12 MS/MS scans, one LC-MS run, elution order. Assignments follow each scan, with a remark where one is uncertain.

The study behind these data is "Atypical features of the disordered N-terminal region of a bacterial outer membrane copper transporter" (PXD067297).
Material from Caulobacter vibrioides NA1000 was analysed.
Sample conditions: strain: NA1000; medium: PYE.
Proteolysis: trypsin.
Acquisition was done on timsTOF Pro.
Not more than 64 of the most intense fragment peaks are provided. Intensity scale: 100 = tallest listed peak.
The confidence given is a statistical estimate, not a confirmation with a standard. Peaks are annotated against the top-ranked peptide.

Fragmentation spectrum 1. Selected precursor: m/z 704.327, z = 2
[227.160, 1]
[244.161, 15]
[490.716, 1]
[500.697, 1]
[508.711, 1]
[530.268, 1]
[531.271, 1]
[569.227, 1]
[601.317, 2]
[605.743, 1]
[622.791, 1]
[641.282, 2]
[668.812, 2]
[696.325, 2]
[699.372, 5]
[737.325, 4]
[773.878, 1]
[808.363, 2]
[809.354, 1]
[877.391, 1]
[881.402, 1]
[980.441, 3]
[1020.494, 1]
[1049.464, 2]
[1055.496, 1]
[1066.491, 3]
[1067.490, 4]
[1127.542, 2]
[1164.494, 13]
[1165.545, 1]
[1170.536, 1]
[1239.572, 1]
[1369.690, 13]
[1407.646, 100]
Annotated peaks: 244.161 y2 | 569.227 y5 | 737.325 y7 | 808.363 y8 | 980.441 y10 | 1067.490 y11 | 1239.572 y13 | 668.812 y14^2 | 1164.494 b13 | 1049.464 y11-H2O | 1407.646 prec
Call: APATSTAAPATADPK + a potassium ion in place of a proton (+37.956 Da) (site open), good, 90%
Protein's organism: Caulobacter vibrioides

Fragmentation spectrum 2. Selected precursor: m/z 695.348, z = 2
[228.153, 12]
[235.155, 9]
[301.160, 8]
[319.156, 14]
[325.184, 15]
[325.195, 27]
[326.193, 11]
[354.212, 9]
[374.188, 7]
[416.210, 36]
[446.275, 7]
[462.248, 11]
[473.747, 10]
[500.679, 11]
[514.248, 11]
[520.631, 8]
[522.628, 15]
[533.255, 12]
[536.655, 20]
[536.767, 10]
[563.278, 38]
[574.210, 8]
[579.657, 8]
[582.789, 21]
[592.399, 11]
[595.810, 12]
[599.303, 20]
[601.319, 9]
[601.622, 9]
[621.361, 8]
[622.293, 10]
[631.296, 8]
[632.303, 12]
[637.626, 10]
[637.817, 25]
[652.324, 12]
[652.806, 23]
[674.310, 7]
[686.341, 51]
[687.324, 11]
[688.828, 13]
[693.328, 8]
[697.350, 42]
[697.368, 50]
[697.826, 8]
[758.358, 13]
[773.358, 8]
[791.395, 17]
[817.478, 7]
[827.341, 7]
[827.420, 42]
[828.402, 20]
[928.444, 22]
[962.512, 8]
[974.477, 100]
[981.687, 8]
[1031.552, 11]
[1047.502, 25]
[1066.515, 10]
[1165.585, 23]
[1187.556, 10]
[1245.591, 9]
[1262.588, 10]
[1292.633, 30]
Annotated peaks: 319.156 y3 | 416.210 y4 | 563.278 y5 | 791.395 y7 | 928.444 y8 | 533.255 y9^2 | 582.789 y10^2 | 1292.633 y11 | 325.184 b3 | 462.248 b4 | 599.303 b5 | 827.420 b7 | 974.477 b8 | 622.293 b11^2 | 674.310 y6-H2O | 1047.502 y9-H2O | 637.817 y11-H2O^2 | 686.341 prec-H2O^2 | 374.188 int VHH
Call: PQVHHVEFPDGK, firm, 99%
Modified residues: none; Chemical formula: C63H92N18O18; Protein's organism: Caulobacter vibrioides

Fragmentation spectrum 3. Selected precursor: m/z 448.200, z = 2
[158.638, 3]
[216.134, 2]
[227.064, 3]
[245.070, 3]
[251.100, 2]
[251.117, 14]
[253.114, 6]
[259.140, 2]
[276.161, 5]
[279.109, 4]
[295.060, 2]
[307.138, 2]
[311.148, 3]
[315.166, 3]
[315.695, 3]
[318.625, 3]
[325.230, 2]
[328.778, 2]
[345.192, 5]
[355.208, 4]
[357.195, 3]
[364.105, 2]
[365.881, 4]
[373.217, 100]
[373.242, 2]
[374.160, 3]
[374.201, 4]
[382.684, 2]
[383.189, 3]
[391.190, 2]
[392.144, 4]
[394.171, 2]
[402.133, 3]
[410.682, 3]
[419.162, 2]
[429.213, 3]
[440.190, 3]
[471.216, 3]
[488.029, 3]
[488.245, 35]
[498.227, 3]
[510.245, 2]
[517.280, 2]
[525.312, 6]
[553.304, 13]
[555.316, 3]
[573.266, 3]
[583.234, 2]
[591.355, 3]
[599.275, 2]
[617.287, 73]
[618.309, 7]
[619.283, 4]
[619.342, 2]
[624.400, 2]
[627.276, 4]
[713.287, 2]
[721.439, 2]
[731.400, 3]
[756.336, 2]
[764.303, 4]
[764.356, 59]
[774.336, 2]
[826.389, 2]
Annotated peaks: 276.161 y2 | 373.217 y3 | 488.245 y4 | 617.287 y5 | 764.356 y6 | 382.684 y6^2 | 259.140 y2-NH3 | 355.208 y3-H2O | 471.216 y4-NH3 | 599.275 y5-H2O | 251.117 a2 | 392.144 int FED
Call: MFEDPTR, firm, 99%
Modified residues: none; Chemical formula: C38H58N10O13S; Protein's organism: Caulobacter vibrioides; Specificity: one end was not made by the enzyme

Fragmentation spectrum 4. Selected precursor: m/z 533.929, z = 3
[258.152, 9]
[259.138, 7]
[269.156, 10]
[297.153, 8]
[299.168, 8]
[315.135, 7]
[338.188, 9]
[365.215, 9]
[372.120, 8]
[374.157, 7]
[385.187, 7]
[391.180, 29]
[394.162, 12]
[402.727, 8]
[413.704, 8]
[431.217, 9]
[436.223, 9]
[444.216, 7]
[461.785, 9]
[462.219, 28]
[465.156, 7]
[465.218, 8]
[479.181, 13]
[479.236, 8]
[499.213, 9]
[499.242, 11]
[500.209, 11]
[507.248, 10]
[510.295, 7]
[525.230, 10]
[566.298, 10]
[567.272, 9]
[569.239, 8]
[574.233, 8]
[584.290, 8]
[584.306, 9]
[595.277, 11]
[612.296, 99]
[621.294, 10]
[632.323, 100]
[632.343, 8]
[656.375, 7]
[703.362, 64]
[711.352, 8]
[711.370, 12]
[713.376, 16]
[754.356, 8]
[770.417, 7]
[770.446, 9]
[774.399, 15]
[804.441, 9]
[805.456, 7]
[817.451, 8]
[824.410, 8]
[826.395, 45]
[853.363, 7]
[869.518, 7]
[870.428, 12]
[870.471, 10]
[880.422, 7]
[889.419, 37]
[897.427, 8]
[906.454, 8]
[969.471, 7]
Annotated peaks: 703.362 y7 | 774.399 y8 | 632.323 b5 | 826.395 b7 | 413.704 b7^2 | 897.427 b8 | 880.422 b8-NH3
Call: VNDRFGHAAGDEALK, tentative, 40%; or another sequence or form, tentative, 60%

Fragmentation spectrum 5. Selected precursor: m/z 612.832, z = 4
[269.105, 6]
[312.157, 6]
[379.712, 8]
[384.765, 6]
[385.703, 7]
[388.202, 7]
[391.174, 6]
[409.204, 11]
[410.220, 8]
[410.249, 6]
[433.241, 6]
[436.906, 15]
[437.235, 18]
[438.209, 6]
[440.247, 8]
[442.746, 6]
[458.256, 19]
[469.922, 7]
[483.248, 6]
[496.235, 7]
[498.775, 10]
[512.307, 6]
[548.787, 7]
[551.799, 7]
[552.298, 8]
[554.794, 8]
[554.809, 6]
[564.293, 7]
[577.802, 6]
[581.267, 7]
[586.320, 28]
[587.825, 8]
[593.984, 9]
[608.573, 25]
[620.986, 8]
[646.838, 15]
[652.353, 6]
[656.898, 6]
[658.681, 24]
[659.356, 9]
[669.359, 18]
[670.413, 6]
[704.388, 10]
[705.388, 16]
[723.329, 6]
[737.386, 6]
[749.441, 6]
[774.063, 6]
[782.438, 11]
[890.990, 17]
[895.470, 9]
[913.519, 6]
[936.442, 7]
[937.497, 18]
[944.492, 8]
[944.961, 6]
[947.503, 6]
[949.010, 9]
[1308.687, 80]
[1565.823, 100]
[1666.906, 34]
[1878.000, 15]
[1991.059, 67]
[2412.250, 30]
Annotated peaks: 379.712 y7^2 | 586.320 y10^2 | 1308.687 y11 | 436.906 y11^3 | 704.388 y12^2 | 469.922 y12^3 | 1565.823 y14 | 1666.906 y15 | 593.984 y16^3 | 947.503 y17^2 | 1991.059 y18 | 774.063 y21^3 | 458.256 b4 | 669.359 b6 | 782.438 b7 | 577.802 y10-NH3^2 | 440.247 b4-H2O | 433.241 b8-H2O^2 | 608.573 prec-NH3^4
Call: KDTLPNLTGTVHAWRPQGSLTR, good, 90%
Modified residues: none; Chemical formula: C107H174N34O32; Protein's organism: Caulobacter vibrioides; Specificity: one end was not made by the enzyme

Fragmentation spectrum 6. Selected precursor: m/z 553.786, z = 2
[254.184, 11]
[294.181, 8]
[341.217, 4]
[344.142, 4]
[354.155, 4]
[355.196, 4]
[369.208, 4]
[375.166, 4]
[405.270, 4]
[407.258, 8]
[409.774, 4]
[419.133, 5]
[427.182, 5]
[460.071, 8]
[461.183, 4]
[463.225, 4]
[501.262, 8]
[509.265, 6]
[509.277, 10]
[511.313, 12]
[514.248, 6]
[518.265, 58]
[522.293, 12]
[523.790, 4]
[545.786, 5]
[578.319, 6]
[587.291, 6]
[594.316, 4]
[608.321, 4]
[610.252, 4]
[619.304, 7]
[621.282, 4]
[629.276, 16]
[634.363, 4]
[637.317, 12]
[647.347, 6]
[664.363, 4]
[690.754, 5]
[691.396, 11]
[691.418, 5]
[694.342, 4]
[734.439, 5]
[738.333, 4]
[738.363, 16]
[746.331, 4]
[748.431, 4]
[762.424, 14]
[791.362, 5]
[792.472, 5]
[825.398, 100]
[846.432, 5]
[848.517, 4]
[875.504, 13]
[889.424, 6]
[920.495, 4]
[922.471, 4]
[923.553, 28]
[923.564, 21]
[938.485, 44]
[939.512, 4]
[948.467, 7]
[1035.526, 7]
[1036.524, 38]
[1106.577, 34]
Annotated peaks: 294.181 y2 | 407.258 y3 | 522.293 y4 | 637.317 y5 | 738.363 y6 | 825.398 y7 | 938.485 y8 | 1035.526 y9 | 518.265 y9^2 | 369.208 b4 | 619.304 y5-H2O | 509.265 y9-H2O^2 | 254.184 a3 | 341.217 a4 | 344.142 int DDI | 514.248 int PISTD | 629.276 int PISTDD
Call: APISTDDIFK, firm, 99%
Modified residues: none; Chemical formula: C50H79N11O17; Protein's organism: Caulobacter vibrioides; Specificity: one end was not made by the enzyme

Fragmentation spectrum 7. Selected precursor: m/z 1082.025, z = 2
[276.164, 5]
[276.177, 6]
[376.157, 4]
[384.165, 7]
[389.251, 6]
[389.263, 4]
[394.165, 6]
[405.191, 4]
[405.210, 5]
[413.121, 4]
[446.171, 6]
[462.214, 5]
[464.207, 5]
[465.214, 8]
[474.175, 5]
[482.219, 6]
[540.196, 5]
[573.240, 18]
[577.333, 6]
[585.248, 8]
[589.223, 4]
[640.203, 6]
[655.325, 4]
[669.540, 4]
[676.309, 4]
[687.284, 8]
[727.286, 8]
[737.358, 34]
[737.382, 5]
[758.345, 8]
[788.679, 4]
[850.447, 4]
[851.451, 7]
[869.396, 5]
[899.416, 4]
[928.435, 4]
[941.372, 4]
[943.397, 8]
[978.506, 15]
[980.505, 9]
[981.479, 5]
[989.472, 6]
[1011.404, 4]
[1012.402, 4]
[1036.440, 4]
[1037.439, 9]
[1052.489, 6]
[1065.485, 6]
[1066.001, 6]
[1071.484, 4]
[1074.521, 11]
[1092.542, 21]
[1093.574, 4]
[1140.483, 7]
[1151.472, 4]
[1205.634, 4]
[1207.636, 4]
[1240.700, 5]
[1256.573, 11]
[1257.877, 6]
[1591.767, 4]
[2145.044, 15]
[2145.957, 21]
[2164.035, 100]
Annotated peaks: 276.164 y2 | 389.251 y3 | 577.333 y5 | 737.358 y6 | 850.447 y7 | 978.506 y9 | 1092.542 y10 | 1205.634 y11 | 989.472 y18^2 | 474.175 b4 | 573.240 b5 | 687.284 b6 | 1071.484 b10 | 1256.573 b12 | 1074.521 y10-H2O | 727.286 b7-NH3 | 941.372 b9-NH3
Call: ANQC[Carbamidomethyl]VNGDVLNAGIC[Carbamidomethyl]STITR, good, 90%
Modified residues: carbamidomethylation on C4 and carbamidomethylation on C15; Chemical formula: C86H147N29O32S2; Protein's organism: Caulobacter vibrioides; Specificity: one end was not made by the enzyme

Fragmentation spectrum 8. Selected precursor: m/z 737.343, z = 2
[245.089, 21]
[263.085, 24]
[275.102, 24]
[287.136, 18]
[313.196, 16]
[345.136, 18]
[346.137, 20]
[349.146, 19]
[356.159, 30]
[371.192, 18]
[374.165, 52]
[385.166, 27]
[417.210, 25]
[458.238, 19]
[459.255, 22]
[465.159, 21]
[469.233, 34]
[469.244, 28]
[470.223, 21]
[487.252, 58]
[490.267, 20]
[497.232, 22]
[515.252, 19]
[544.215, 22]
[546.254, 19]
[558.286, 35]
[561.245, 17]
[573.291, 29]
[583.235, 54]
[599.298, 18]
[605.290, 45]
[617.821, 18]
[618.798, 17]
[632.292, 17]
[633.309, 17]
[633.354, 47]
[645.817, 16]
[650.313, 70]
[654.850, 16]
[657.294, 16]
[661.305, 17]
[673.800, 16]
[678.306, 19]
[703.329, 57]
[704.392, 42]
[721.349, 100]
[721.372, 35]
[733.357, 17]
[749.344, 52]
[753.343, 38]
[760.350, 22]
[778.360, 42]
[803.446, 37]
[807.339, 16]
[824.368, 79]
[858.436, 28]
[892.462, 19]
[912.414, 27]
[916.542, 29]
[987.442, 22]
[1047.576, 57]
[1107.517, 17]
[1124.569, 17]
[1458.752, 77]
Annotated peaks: 583.235 y5 | 753.343 y7 | 824.368 y8 | 987.442 y9 | 374.165 b4 | 487.252 b5 | 650.313 b6 | 721.349 b7 | 778.360 b8 | 1107.517 b11 | 465.159 y4-NH3 | 678.306 y6-H2O | 807.339 y8-NH3 | 356.159 b4-H2O | 469.244 b5-H2O | 470.223 b5-NH3 | 632.292 b6-H2O | 703.329 b7-H2O | 760.350 b8-H2O | 459.255 a5 | 287.136 int ASQ
Call: SASQLYAGLTDQYG, firm, 99%
Modified residues: none; Chemical formula: C64H96N16O24; Protein's organism: Caulobacter vibrioides; Specificity: one end was not made by the enzyme

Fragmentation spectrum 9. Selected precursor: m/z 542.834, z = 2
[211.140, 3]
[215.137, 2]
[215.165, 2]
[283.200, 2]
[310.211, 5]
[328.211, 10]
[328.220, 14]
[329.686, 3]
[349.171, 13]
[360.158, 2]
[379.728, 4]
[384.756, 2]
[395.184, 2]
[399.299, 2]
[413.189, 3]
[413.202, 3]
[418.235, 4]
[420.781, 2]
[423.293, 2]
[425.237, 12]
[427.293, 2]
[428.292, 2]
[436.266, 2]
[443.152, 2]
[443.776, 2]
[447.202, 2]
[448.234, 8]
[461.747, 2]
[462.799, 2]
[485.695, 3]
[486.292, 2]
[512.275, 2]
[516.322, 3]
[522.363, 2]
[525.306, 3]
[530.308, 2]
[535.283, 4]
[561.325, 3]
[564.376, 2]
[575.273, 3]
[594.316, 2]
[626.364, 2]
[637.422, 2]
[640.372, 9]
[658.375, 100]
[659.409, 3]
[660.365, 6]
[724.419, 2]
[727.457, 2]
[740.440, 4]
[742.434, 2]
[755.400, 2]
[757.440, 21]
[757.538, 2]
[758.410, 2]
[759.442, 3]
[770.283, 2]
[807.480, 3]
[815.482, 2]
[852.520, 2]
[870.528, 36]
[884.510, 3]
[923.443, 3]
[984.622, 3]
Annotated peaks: 349.171 y3 | 448.234 y4 | 561.325 y5 | 658.375 y6 | 329.686 y6^2 | 757.440 y7 | 870.528 y8 | 215.137 b2 | 328.220 b3 | 427.293 b4 | 637.422 b6 | 640.372 y6-H2O | 852.520 y8-H2O | 310.211 b3-H2O | 423.293 int LLVP | 425.237 int PLVD
Call: TLLVPLVDSK, firm, 99%
Modified residues: none; Chemical formula: C50H89N11O15; Protein's organism: Caulobacter vibrioides; Specificity: one end was not made by the enzyme

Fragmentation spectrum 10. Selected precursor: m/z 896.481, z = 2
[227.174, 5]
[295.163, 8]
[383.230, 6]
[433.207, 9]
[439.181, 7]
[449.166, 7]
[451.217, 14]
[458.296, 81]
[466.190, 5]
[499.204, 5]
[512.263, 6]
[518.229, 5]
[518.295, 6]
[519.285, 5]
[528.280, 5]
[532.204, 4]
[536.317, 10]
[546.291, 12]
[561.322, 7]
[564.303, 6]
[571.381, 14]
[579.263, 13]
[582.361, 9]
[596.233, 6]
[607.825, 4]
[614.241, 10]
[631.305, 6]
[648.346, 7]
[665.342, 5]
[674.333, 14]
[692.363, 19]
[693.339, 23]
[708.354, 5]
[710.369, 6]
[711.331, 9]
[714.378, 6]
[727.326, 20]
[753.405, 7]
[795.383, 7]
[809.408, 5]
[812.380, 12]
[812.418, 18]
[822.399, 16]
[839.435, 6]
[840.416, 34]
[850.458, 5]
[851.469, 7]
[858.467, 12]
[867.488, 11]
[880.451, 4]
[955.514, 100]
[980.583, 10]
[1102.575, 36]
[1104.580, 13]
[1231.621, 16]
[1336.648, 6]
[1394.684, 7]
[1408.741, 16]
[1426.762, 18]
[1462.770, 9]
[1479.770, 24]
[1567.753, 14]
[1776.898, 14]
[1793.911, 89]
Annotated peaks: 295.163 y2 | 711.331 y7 | 812.380 y8 | 227.174 b2 | 582.361 b5 | 867.488 b8 | 980.583 b9 | 1426.762 b14 | 850.458 b8-NH3 | 1408.741 b14-H2O | 1479.770 b15-H2O
Call: LLIQNGEVITGSNSALY, good, 90%
Modified residues: none; Chemical formula: C79H130N20O27; Protein's organism: Caulobacter vibrioides; Specificity: one end was not made by the enzyme

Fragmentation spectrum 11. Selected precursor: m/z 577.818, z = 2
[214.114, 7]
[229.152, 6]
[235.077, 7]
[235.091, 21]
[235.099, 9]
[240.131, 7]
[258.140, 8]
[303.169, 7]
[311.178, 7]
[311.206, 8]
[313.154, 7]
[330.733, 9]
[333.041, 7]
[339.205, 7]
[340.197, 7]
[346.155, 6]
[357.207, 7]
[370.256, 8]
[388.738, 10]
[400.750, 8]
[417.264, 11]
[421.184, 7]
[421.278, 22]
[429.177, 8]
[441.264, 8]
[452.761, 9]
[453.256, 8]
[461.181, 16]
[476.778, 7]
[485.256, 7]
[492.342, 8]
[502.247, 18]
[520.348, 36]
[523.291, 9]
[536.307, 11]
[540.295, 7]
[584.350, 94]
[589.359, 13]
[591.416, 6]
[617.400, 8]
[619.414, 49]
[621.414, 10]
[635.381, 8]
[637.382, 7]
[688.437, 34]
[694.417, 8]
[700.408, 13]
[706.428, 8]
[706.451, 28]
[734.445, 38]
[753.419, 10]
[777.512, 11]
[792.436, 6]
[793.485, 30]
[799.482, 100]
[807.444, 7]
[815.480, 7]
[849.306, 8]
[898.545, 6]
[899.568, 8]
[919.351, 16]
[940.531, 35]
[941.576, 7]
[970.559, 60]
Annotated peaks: 235.091 y2 | 940.531 y9 | 635.381 b6 | 734.445 b7 | 502.247 y5-H2O | 706.451 a7
Call: DVPPLLVVSSE, fair, 65%; or another sequence or form, speculative, 35%

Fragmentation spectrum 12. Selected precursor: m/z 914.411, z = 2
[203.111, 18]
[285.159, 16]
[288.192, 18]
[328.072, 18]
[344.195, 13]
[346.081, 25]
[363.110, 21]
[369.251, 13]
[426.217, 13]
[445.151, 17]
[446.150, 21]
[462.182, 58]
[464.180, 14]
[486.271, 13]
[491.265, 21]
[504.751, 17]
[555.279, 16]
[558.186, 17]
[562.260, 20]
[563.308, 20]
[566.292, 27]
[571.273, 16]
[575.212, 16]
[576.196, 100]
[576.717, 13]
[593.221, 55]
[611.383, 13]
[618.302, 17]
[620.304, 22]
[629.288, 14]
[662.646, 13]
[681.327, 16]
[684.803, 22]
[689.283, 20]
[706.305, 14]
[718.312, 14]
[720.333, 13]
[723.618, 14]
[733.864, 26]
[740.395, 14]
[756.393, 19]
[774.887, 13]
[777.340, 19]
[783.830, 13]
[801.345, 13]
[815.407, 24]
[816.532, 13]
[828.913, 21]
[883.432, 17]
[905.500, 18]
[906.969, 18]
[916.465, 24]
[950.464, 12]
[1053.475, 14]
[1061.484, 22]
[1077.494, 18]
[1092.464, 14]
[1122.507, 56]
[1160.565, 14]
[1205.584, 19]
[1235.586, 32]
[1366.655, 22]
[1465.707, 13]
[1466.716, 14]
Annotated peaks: 363.110 y3 | 462.182 y4 | 593.221 y5 | 706.305 y6 | 777.340 y7 | 566.292 b5 | 681.327 b6 | 1122.507 b11 | 1235.586 b12 | 1366.655 b13 | 1465.707 b14 | 346.081 y3-NH3 | 445.151 y4-NH3 | 575.212 y5-H2O | 576.196 y5-NH3 | 689.283 y6-NH3 | 344.195 b3-H2O | 491.265 b4-H2O | 720.333 b7-H2O | 1466.716 b14 isotope
Call: FLTFGDGPTDAIMVDND, good, 90%
Modified residues: none; Chemical formula: C80H118N18O29S; Protein's organism: Caulobacter vibrioides; Specificity: one end was not made by the enzyme